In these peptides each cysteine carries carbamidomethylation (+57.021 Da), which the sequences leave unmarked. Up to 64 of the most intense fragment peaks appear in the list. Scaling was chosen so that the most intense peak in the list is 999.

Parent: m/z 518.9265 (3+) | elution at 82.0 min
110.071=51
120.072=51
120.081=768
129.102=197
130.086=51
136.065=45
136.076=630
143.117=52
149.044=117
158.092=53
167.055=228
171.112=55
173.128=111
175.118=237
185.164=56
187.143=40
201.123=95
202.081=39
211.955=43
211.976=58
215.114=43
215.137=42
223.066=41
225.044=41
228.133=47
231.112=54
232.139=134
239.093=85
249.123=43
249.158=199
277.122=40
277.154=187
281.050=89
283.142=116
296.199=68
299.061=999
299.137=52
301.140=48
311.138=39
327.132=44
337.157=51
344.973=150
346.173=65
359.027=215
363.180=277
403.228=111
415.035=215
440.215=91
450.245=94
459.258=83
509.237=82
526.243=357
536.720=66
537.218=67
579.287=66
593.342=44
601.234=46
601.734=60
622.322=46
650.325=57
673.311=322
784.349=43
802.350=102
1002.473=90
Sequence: IYYLSLEFYMGR
Confidence in the match: confident
Calculated monoisotopic mass: 1553.7588 Da | Precursor error: -0.7 ppm | Matched intensity: 50% | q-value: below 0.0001
Identified fragments: {"120.08": "immonium F", "136.08": "immonium Y", "526.24": "y4", "673.31": "y5", "363.18": "y3", "175.12": "y1", "249.16": "a2", "277.15": "b2", "232.14": "y2", "283.14": "internal FY-CO", "173.13": "internal LS-CO", "802.35": "y6", "201.12": "internal LS", "440.22": "b3", "1002.47": "y8", "158.09": "y1-NH3", "299.14": "internal YY-CO", "337.16": "y5++", "622.32": "b5-H2O", "327.13": "internal YY", "784.35": "y6-H2O", "215.11": "y2-NH3", "311.14": "internal FY"}

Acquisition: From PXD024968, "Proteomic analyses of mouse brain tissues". Origin (species): Mus musculus. Digestion: trypsin. Fragmentation by HCD; spectra measured on Q Exactive HF.